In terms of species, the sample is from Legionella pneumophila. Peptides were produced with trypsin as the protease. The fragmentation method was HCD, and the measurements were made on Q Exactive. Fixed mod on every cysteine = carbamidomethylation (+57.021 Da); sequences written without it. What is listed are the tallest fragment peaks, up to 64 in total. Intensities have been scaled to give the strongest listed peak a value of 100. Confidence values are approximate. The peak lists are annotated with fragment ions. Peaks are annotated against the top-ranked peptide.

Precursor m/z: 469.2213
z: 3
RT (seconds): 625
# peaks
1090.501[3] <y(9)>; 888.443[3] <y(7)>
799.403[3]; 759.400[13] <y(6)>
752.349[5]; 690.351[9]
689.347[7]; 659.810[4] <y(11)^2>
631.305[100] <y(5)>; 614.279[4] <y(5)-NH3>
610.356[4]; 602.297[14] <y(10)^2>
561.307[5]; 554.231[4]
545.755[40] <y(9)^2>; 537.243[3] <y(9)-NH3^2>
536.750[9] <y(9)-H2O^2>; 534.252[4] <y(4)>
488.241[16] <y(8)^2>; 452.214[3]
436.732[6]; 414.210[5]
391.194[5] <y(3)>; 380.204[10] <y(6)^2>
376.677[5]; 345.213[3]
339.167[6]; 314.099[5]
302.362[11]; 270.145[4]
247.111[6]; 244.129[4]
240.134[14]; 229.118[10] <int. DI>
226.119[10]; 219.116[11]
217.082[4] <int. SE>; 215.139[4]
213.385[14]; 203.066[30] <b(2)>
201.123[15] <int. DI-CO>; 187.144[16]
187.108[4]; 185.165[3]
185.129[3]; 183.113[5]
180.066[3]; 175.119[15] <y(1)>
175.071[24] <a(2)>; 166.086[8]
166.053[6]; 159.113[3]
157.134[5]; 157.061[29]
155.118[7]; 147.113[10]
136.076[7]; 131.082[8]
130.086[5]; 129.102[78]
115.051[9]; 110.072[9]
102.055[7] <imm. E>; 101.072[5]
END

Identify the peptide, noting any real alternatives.
SDIDSEKPE(me)SER
ID confidence: fairly confident

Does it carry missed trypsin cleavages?
Zero missed sites.

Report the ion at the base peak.
m/z 631.305 corresponds to y(5), i.e. the last 5 residues (PESER), charge 1+.

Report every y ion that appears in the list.
y1, y3, y4, y5, y6, y7, y8, y9, y10 and y11.

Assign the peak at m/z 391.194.
m/z 391.194, ion y(3), the last 3 residues (SER), charge 1+.